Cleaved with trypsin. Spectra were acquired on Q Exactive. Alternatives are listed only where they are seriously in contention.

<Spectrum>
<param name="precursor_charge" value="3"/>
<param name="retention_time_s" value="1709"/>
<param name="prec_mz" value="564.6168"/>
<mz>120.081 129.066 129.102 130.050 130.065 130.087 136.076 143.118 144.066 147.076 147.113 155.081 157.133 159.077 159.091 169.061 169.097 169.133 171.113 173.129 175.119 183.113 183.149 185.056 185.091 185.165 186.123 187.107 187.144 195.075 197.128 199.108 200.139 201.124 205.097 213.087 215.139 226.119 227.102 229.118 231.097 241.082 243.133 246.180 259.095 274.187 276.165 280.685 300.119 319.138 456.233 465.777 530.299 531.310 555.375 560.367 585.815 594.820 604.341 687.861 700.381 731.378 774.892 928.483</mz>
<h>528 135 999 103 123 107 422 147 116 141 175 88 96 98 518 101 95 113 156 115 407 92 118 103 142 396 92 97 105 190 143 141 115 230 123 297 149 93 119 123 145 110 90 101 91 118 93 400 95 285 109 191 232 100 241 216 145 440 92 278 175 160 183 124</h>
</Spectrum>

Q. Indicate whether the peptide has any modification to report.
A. Yes, the peptide has acetylation on the N-terminus.

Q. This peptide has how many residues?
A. A total of 14 residues.

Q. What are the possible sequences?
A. [+42.0106]-TSSWEELAADKRTR
Chance of being right: 99%

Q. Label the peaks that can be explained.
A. y1 = 175.119, y2 = 276.165, y4 = 560.367, y4^2+ = 280.685, y8^2+ = 465.777, y9^2+ = 530.299, y10^2+ = 594.820, y11^2+ = 687.861, y12^2+ = 731.378, y13^2+ = 774.892, b1 = 144.066, b2 = 231.097, y10-18^2+ = 585.815, b2-18 = 213.087, b3-18 = 300.119, immonium W = 159.091

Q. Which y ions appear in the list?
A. y1, y2, y4, y8, y9, y10, y11, y12 and y13.

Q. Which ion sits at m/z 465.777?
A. mz=465.777; ion=y8^2+; description=the last 8 residues (LAADKRTR), charge 2+

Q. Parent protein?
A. amidase (AA0117_g8960, A0A4Q4N8S6, Alternaria alternata), residues 2 to 15; the same sequence is also encoded elsewhere (other genes: 1).